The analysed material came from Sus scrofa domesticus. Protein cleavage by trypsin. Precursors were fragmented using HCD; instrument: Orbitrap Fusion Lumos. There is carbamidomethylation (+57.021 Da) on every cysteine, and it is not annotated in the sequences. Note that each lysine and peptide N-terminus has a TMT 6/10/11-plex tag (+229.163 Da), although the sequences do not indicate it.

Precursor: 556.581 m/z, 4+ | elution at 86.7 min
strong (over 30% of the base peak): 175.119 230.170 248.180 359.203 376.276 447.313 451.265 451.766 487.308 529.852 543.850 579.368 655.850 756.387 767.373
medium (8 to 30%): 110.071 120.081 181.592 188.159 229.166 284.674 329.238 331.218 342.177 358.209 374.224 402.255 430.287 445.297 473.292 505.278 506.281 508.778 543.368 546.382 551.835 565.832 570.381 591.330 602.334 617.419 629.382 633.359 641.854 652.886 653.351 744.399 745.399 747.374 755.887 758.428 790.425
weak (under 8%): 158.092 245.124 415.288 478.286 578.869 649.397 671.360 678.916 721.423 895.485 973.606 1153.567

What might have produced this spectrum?
KSEIGIAM(+15.99)GSGTAVAK
Posterior probability: 0.99

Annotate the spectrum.
m/z 376.276: y1+ +K
m/z 447.313: y2+ +A
m/z 546.382: y3+ +V
m/z 617.419: y4+ +A
m/z 402.255: b3++ +KSE
m/z 973.606: b5+ +IG
m/z 487.308: b5++
m/z 543.850: b6++ +I
m/z 579.368: b7++ +A
m/z 652.886: b8++ +M(+15.99)
m/z 430.287: y2-NH3+
m/z 451.265: y8-H2O++
m/z 230.170: whole tag

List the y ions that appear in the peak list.
y1, y2, y3 and y4.

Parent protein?
Sarcoplasmic/endoplasmic reticulum calcium ATPase 2 (ATP2A2, P11607), residues 712 to 727; number of other genes with the same peptide: 4.

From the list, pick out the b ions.
b3, b5, b6, b7 and b8.

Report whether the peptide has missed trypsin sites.
Yes; the enzyme missed 1, after K1.